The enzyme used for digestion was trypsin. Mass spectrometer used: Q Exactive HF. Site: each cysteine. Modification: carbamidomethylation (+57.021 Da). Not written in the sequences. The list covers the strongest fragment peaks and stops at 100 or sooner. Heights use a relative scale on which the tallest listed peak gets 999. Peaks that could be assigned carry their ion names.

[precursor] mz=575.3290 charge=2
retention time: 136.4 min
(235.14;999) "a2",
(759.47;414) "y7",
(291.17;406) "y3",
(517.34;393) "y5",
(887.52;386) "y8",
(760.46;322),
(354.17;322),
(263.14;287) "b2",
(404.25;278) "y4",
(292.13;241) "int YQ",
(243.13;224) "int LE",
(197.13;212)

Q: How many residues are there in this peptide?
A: Peptide length = 10 residues.

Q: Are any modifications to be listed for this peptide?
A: No modification to report.

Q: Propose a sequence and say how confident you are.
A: VYQLELLGSK, 0.99

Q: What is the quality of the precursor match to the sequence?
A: From the calculated m/z, 575.3293, an error of -0.6 ppm follows.